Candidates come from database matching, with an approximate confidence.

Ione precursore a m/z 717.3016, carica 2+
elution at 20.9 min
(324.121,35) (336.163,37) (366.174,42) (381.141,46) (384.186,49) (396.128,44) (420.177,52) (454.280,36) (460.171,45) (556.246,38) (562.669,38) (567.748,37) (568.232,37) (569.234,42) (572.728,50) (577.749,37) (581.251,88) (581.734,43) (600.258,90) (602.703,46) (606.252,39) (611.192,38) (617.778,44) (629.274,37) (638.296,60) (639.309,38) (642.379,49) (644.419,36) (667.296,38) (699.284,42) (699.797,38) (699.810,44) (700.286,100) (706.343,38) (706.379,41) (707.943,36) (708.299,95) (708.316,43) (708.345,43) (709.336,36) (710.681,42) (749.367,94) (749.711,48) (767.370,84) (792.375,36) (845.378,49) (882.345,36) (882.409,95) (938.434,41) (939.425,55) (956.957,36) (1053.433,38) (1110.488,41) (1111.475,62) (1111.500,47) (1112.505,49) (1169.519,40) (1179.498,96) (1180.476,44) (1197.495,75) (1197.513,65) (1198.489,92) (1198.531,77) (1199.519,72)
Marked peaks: y(3) at 324.121, y(4) at 381.141, b(4) at 384.186, b(7) at 639.309, b(9) at 767.370, b(11) at 938.434, b(13) at 1110.488, b(14) at 1197.513, b(4)-18 at 366.174, b(9)-18 at 749.367, b(14)-18 at 1179.498, b(14)-17 at 1180.476, a(14) at 1169.519, p-18^2 at 708.299, b(13)+i at 1111.500, b(13)+2i at 1112.505
Proposed peptides:
1) APNTPASGANGDGSMS, probability 85%
Modifications: none; Chemical formula: C55H88N18O25S; Calculated mass: 1432.5889 Da; Precursor mass error: -0.2 ppm; Matched intensity: 28%; Cleavages seen: 7 of 15; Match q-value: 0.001; Source protein: Protease 1 (P15636); Residues: 287-302; Organism: Achromobacter lyticus

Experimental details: Sample source (organism): Candidatus Lokiarchaeum ossiferum. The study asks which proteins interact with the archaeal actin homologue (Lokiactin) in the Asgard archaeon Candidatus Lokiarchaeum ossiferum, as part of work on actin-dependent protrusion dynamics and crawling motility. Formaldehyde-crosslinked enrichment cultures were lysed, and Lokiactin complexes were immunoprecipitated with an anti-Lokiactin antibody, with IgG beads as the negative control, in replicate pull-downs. Sample details: material: formaldehyde-crosslinked cell lysate; treatment: IgG beads (control); extract: immunoprecipitation, on-bead digest. The digestion used trypsin. Mass spectrometer: timsTOF HT.